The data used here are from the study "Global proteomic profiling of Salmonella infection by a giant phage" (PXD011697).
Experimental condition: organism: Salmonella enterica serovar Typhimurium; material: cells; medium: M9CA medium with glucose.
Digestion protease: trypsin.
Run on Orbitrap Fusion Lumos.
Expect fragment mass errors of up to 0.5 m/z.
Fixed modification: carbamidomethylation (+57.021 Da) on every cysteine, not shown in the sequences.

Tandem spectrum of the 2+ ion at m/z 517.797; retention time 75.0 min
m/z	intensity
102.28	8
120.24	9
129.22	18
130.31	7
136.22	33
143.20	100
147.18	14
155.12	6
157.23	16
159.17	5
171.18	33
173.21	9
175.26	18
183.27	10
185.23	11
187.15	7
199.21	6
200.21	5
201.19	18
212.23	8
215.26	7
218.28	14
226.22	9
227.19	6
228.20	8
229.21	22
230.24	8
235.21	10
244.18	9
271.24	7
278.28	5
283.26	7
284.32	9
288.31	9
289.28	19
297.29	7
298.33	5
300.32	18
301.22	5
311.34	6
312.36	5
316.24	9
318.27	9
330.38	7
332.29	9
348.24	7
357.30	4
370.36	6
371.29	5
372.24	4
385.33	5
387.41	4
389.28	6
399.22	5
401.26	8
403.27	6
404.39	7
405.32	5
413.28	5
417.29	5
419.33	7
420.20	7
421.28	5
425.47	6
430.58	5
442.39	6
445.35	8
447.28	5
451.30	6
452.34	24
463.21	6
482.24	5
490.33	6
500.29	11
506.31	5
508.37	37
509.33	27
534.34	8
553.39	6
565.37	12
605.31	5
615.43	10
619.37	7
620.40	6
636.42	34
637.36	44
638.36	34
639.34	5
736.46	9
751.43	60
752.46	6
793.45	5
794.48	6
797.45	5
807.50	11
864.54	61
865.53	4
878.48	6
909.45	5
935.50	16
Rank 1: GILDALYAAK, probability 99%
Modified residues: none | Share of listed intensity explained: 43% | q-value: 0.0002 | Observed mass: 1033.579 Da | Order taken from the database: G1-I2
What each peak is:
129.22 y1-H2O
136.22 imm. Y
143.20 a2
147.18 y1
171.18 b2
201.19 y2-NH3
218.28 y2
271.24 y3-H2O
284.32 b3
289.28 y3
399.22 b4
452.34 y4
508.37 precursor-H2O²⁺
565.37 y5
619.37 y6-NH3
636.42 y6
751.43 y7
752.46 y7 13C
864.54 y8
865.53 y8 13C